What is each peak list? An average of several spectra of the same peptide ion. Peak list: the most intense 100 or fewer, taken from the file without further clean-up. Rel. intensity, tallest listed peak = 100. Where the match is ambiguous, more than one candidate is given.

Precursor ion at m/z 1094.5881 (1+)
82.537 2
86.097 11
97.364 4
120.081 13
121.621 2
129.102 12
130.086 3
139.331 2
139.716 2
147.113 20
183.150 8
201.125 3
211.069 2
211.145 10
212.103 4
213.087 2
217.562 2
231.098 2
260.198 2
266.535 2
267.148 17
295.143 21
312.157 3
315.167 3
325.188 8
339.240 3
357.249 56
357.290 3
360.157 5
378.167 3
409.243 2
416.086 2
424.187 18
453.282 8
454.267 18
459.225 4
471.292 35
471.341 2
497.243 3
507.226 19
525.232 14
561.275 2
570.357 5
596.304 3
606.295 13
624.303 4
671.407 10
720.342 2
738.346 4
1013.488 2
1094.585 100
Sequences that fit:
- FFETVNPLK (prob. 0.99)
Modified residues: none
Formula: C53H79N11O14
Theoretical neutral mass: 1093.5808 Da
Share of listed intensity explained: 91%
Bonds covered: 7 of 8
Taxon: Escherichia coli
Marked peaks:
imm L/I 86.097
imm F 120.081
y1-H2O 129.102
y1 147.113
int(PL-CO) 183.150
int(TV) 201.125
int(PL) 211.145
int(NP) 212.103
int(ET-H2O) 213.087
int(ET) 231.098
y2 260.198
a2 267.148
b2 295.143
int(TVN) 315.167
int(NPL) 325.188
y3-H2O 339.240
y3 357.249
int(FET-H2O) 360.157
int(FET) 378.167
b3 424.187
y4-H2O 453.282
y4-NH3 454.267
y4 471.292
a4 497.243
b4-H2O 507.226
b4 525.232
y5 570.357
a5 596.304
b5-H2O 606.295
b5 624.303
y6 671.407
b6-H2O 720.342
b6 738.346
p 1094.585

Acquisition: Species: Escherichia coli. Fragmentation was done with HCD.